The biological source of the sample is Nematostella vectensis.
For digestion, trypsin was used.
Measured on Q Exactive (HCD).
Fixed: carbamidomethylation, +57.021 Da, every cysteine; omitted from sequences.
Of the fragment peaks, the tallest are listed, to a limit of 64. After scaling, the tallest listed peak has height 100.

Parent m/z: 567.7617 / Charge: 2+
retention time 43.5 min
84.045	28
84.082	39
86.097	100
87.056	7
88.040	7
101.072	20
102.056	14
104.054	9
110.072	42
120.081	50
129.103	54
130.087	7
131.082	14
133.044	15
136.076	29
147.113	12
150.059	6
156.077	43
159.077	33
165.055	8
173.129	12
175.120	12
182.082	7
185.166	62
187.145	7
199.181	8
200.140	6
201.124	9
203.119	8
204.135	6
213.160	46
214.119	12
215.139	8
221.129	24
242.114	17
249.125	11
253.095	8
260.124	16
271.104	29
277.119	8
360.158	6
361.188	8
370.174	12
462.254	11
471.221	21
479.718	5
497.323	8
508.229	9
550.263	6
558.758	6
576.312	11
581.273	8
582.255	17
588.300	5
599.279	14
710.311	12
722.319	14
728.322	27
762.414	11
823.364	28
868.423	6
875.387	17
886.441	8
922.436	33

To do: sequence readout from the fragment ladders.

Precursor (2+) at m/z 567.7617: neutral mass 1133.509 Da.

y ladder (C-terminus first), start = water + proton (19.018):
y1 156.077: +137.059 = H
y2 271.104: +115.027 = D
y3 370.174: +99.070 = V
y4 471.221: +101.047 = T
y5 599.279: +128.058 = Q
y6 728.322: +129.043 = E
y7 875.387: +147.065 = F
The gap from the last y ion to the whole peptide (MH+) is 259.13, which corresponds to a gap, perhaps K + M

b series, reading in from the N-terminus, initial value a proton (1.007):
b2 159.077: +158.070 = a gap, perhaps A + S, or G + T
b3 260.124: +101.047 = T

So far the sequence reads [158.070 Da]TFEQTVDH, with masses in place of the unread parts.

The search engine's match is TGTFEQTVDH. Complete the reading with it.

- TG: calculated 158.069, observed 158.070
Whole peptide: calculated 1133.499 Da, measured 1133.509.

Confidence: 99%
Assigned peaks:
imm E-H2O: 84.045
imm D: 88.040
imm Q: 101.072
imm E: 102.056
imm H: 110.072
imm F: 120.081
a2: 131.082
y1: 156.077
b2: 159.077
b3-H2O: 242.114
y2-H2O: 253.095
b3: 260.124
y2: 271.104
y3: 370.174
y4: 471.221
y8-H2O 2+: 479.718
y9-H2O 2+: 508.229
precursor-H2O 2+: 558.758
y5-H2O: 581.273
y5-NH3: 582.255
y5: 599.279
y6-H2O: 710.311
y6: 728.322
y7: 875.387